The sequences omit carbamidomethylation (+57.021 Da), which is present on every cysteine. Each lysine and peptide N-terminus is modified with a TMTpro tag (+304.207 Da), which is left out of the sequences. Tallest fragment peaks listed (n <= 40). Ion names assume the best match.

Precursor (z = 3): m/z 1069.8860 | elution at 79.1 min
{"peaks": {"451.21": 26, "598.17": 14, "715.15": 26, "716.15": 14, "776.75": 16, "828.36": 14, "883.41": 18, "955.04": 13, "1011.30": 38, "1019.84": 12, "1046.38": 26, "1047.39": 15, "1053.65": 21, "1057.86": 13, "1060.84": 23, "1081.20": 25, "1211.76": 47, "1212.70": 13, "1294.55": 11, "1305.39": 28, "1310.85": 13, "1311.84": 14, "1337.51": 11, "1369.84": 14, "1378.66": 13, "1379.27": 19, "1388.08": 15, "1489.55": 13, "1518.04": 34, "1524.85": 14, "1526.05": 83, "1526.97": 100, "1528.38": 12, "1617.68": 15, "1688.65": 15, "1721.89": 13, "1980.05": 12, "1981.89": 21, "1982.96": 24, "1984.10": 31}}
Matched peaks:
451.21	y1 +K
598.17	y2 +F
1081.20	y15(2+)
1337.51	y21(2+)
1388.08	y22(2+) +T
1046.38	b8
1305.39	b21(2+)
1369.84	b22-18(2+)
1378.66	b22(2+) or y22-18(2+)
1047.39	b8 isotope
Rank 1: QTSGGPVDASSEYQQELERELFK picked at isotope +1 - 30%

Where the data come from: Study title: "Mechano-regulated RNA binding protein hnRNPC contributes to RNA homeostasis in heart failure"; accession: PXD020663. Species: Homo sapiens. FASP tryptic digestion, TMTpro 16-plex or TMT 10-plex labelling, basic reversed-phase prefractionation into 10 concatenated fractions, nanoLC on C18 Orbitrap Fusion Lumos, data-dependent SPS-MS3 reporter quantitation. The proteins were cleaved with trypsin. Instrument: Orbitrap Fusion Lumos; fragmentation: CID. Fragment m/z values are accurate only to about 0.5.